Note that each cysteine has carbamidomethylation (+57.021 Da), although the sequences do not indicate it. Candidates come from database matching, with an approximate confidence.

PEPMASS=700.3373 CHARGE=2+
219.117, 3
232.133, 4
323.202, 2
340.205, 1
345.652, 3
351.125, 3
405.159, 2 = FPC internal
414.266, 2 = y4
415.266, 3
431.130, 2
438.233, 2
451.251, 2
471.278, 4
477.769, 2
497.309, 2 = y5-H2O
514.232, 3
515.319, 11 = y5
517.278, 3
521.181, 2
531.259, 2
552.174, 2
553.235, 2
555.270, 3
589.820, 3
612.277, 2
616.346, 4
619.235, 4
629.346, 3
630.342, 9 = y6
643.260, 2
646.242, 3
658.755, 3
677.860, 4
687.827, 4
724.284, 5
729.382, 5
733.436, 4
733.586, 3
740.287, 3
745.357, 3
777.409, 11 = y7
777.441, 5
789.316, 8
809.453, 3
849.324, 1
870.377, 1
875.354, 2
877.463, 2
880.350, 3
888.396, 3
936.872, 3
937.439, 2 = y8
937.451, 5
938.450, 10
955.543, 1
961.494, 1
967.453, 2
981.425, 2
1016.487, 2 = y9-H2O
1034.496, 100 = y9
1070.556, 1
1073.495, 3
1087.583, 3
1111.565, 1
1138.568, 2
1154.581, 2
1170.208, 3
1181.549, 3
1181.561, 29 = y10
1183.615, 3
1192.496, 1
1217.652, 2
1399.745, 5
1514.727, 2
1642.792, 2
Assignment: AFFPCFDTPAVK
Probability correct: 99%
Chemical formula: C67H94N14O17S; Theoretical neutral mass: 1398.6642 Da; Organism: Mus musculus; Precursor neutral mass: 1398.660 Da

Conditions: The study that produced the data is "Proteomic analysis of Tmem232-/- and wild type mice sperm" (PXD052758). The specimen is from Mus musculus. Recorded for this sample: material: sperm from caudal epididymis; time: 8 weeks old; multiplexed genotypes: Tmem232 knockout and wild type. Peptides were generated by digestion with trypsin. The spectra were recorded on timsTOF Pro. Peaks come from MaxQuant's processed lists, in which most multiply charged fragments are given as 1+.